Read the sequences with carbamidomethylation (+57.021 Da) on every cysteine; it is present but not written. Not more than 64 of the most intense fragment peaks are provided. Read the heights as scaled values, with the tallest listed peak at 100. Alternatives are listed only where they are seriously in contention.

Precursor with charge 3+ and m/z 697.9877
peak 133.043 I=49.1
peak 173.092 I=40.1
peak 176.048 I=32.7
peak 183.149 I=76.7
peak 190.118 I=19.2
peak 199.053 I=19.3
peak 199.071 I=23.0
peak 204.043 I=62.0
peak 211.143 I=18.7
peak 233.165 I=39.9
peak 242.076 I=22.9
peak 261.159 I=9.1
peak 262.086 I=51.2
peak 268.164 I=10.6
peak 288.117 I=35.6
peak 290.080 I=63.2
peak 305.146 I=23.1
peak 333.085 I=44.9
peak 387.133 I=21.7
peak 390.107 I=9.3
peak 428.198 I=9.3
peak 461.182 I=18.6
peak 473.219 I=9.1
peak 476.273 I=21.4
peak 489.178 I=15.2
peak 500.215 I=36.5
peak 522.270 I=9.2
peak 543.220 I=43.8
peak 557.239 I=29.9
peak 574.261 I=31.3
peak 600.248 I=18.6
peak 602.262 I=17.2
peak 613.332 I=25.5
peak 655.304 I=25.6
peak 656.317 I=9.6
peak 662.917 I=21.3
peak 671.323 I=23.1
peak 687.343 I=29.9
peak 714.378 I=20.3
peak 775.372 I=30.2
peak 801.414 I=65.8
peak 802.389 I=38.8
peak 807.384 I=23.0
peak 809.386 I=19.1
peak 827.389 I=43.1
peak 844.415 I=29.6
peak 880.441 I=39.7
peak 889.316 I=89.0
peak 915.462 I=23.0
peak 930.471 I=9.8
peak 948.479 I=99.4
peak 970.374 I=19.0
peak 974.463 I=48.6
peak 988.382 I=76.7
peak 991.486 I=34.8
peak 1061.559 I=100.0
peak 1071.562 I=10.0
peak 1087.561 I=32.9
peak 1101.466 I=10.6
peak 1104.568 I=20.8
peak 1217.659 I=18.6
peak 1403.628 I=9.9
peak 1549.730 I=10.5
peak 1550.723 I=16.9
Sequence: [Carbamyl]-CEPIGCDGVLFSTHTLDK
Confidence: 0.90
Competing matches: none close
PTMs: carbamylation on the N-terminus
Elemental formula: C88H138N24O31S2
Calculated mass: 2090.9401 Da
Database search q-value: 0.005
Organism: Mus musculus
Measured neutral mass: 2090.941 Da
Stretches of unproven order: P3-I4, C6-D7, G8-V9, T15-K18
Assignments:
peak 133.043 I=49.1 (imm C(cam))
peak 173.092 I=40.1 (?)
peak 176.048 I=32.7 (a1)
peak 183.149 I=76.7 (?)
peak 190.118 I=19.2 (?)
peak 199.053 I=19.3 (?)
peak 199.071 I=23.0 (?)
peak 204.043 I=62.0 (b1)
peak 211.143 I=18.7 (?)
peak 233.165 I=39.9 (?)
peak 242.076 I=22.9 (?)
peak 261.159 I=9.1 (?)
peak 262.086 I=51.2 (?)
peak 268.164 I=10.6 (int. PIG)
peak 288.117 I=35.6 (?)
peak 290.080 I=63.2 (?)
peak 305.146 I=23.1 (?)
peak 333.085 I=44.9 (b2)
peak 387.133 I=21.7 (?)
peak 390.107 I=9.3 (int. GCDG)
peak 428.198 I=9.3 (int. PIGC)
peak 461.182 I=18.6 (?)
peak 473.219 I=9.1 (?)
peak 476.273 I=21.4 (y4)
peak 489.178 I=15.2 (?)
peak 500.215 I=36.5 (?)
peak 522.270 I=9.2 (?)
peak 543.220 I=43.8 (b4)
peak 557.239 I=29.9 (?)
peak 574.261 I=31.3 (?)
peak 600.248 I=18.6 (b5)
peak 602.262 I=17.2 (?)
peak 613.332 I=25.5 (y5)
peak 655.304 I=25.6 (?)
peak 656.317 I=9.6 (?)
peak 662.917 I=21.3 (?)
peak 671.323 I=23.1 (?)
peak 687.343 I=29.9 (?)
peak 714.378 I=20.3 (y6)
peak 775.372 I=30.2 (y14++)
peak 801.414 I=65.8 (y7)
peak 802.389 I=38.8 (?)
peak 807.384 I=23.0 (?)
peak 809.386 I=19.1 (?)
peak 827.389 I=43.1 (?)
peak 844.415 I=29.6 (?)
peak 880.441 I=39.7 (y16++)
peak 889.316 I=89.0 (?)
peak 915.462 I=23.0 (?)
peak 930.471 I=9.8 (y8-H2O)
peak 948.479 I=99.4 (y8)
peak 970.374 I=19.0 (?)
peak 974.463 I=48.6 (?)
peak 988.382 I=76.7 (?)
peak 991.486 I=34.8 (?)
peak 1061.559 I=100.0 (y9)
peak 1071.562 I=10.0 (?)
peak 1087.561 I=32.9 (?)
peak 1101.466 I=10.6 (?)
peak 1104.568 I=20.8 (?)
peak 1217.659 I=18.6 (y11)
peak 1403.628 I=9.9 (?)
peak 1549.730 I=10.5 (y14)
peak 1550.723 I=16.9 (y14 isotope)

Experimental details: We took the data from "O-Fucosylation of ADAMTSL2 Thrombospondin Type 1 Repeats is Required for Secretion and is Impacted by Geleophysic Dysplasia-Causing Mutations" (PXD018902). Derived from Mus musculus. The sample: strain: HEK293T (expression host); material: purified recombinant ADAMTSL2-Myc-6xHis protein. Proteins were subjected to digestion with trypsin. Fragmentation: HCD; instrument: Q Exactive.